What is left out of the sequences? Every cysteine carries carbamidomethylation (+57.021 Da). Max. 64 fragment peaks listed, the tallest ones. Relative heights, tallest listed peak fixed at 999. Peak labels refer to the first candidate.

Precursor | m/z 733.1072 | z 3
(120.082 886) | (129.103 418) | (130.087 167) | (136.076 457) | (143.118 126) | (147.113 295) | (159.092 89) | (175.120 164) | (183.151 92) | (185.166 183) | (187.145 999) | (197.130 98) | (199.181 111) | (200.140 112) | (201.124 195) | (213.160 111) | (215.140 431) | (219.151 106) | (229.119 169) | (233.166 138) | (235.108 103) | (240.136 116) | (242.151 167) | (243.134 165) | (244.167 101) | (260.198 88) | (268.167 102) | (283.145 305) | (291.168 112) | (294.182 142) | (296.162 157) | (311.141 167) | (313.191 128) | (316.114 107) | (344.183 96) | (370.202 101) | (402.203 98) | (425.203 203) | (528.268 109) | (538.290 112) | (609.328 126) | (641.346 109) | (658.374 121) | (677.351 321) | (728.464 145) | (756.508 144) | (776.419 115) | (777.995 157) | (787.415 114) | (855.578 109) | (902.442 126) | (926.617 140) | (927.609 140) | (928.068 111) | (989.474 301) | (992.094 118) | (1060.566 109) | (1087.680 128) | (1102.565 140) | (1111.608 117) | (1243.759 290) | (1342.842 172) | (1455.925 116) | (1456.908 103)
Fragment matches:
147.113: y1
294.182: y2
1087.680: y10
1243.759: y12
1342.842: y13
1455.925: y14
728.464: y14^2+
777.995: y15^2+
992.094: y19^2+
215.140: b2
344.183: b3
129.103: y1-H2O
130.087: y1-NH3
197.130: b2-H2O
187.145: a2
313.191: int VGVG
316.114: int EAD
120.082: imm(F)
Peptide: TLEADIVIVGVGGRPIISLFK [90%]
Modifications: none
Calculated mass: 2196.2882 Da
Precursor error: +5.3 ppm
Matched intensity: 42%
Cleavages seen: 9 of 20
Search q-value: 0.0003
Observed mass: 2196.300 Da
Order not shown by the fragments: T1-L2, A4-I6, G10-V11, G12-L19

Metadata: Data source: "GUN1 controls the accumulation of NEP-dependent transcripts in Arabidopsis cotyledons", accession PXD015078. The sample material stems from Arabidopsis thaliana. Enzymatic digestion was performed using trypsin. The instrument in this experiment was Q Exactive.